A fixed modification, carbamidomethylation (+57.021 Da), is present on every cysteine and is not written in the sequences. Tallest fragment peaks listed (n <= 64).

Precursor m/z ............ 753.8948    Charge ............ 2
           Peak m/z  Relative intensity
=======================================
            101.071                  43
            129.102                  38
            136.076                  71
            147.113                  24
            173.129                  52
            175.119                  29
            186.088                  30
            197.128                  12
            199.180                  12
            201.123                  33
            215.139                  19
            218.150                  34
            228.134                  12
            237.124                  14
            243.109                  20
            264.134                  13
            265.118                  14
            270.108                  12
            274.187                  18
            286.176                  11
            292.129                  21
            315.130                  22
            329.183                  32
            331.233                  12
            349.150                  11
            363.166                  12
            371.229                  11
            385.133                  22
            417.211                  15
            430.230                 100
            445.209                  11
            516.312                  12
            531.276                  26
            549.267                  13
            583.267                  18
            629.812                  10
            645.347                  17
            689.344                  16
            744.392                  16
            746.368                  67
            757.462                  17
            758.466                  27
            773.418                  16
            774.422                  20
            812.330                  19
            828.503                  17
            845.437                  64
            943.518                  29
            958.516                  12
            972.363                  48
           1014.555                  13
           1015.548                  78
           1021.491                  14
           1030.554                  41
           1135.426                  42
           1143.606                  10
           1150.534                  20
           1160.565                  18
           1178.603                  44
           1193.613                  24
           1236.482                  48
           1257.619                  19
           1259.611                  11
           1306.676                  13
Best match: SLQYGIVGSATPDAK
Confidence: high
Theoretical neutral mass: 1505.7726 Da
Mass error: +1.6 ppm
Share of listed intensity explained: 50%
Protein match: Hemolysin (hlyA, P09545)
Taxon: Vibrio cholerae
Residues the ladder does not order: S1-L2, S9-A10, P12-D13
Annotation:
147.113: y1
218.150: y2
430.230: y4
531.276: y5
689.344: y7
746.368: y8
845.437: y9
958.516: y10
1015.548: y11
1178.603: y12
1306.676: y13
201.123: b2
329.183: b3
549.267: b5
129.102: y1-H2O
744.392: b7-NH3
173.129: a2
264.134: internal QY-CO
292.129: internal QY
349.150: internal QYG
101.071: imm. Q
136.076: imm. Y

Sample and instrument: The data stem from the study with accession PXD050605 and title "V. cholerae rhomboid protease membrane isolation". Organism(s): Vibrio cholerae O1 biovar El Tor str. N16961. Membrane fractions of Vibrio cholerae wild type, a glpG deletion mutant and an rssP insertion mutant were compared by label-free proteomics. The aim was to find proteins that need the rhomboid proteases GlpG or RssP for membrane localization. Recorded for this sample: strain: N16961; material: membrane fraction; fraction: gel band 10. Proteolysis: trypsin. Instrument for these spectra: Orbitrap Fusion Lumos.